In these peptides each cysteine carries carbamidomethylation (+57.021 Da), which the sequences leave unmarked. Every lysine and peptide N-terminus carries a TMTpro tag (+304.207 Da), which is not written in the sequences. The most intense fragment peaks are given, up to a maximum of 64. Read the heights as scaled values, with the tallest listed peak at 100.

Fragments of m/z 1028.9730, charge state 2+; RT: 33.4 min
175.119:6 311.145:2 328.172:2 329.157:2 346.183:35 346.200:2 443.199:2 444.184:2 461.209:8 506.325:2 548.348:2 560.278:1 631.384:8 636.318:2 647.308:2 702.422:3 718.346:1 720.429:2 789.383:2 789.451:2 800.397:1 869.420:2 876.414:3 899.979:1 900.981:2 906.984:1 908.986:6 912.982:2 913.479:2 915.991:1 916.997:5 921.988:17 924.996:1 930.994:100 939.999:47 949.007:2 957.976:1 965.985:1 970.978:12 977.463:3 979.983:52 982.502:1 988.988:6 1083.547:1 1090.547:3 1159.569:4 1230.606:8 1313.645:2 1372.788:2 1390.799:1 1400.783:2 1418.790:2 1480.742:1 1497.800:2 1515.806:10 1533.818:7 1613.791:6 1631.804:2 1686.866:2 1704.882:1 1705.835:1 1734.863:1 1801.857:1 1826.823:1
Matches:
#1 SRT[Phospho]AS[Phospho]LTSAASVDGNR, probability 70%
#2 S[Phospho]RTAS[Phospho]LTSAASVDGNR, probability 30%
The doubt is over which residue is modified.
Marked peaks under the best match: y1 175.119, y3-H2O 328.172, y3-NH3 329.157, y3 346.183, y4-H2O 443.199, y4-NH3 444.184, y4 461.209, b2 548.348, y5 560.278, b3-H3PO4 631.384, y6 647.308, b4-H3PO4 702.422, y7 718.346, y8 789.383, b4 800.397, b5-H3PO4 869.420, y9 876.414, y10 977.463, parent-H3PO4++ 979.983, b6-H3PO4 982.502, b7-H3PO4 1083.547, y11 1090.547, y12-H3PO4 1159.569, y13-H3PO4 1230.606, b13-H3PO4 1613.791

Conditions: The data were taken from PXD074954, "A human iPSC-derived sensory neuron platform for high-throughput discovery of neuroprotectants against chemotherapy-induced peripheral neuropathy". The sample analysed here came from Homo sapiens. Protease used: trypsin. Instrument: Orbitrap Ascend (fragmentation by HCD).